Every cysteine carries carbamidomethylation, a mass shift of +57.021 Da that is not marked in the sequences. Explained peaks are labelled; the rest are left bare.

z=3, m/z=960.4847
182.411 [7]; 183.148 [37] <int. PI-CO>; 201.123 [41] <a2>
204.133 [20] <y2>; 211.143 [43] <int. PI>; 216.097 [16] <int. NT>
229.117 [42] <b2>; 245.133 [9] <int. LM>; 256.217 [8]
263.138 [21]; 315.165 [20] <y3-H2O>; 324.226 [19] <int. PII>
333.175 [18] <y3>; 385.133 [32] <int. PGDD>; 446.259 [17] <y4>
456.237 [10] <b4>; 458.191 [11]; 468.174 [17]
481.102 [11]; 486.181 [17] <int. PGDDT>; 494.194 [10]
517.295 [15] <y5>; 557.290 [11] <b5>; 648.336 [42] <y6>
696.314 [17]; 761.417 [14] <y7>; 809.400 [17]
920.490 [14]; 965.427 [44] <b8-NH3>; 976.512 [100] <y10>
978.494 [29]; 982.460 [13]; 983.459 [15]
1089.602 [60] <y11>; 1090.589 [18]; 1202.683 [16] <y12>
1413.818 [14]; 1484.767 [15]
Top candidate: DLLNTYDFPGDDTPIIIGSALMALEGK - 99%
Mods: none; Elemental formula: C129H203N29O43S; Monoisotopic mass: 2878.4310 Da; Error: +0.4 ppm; Share of listed intensity explained: 73%; Bond coverage: 12 of 26; Protein match: Elongation factor Tu (tufA, P09591); Protein's organism: Pseudomonas aeruginosa; Stretches of unproven order: D1-L2, L3-N4, Y6-I15, G18-A20, G26-K27

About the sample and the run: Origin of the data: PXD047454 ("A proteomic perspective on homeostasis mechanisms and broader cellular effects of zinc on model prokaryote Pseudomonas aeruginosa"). The origin of the sample is Pseudomonas aeruginosa PAO1. Sample conditions: material: cells; medium: M9 minimal medium; time: 16 h (mid-log phase). Enzyme: trypsin. Instrument = Q Exactive.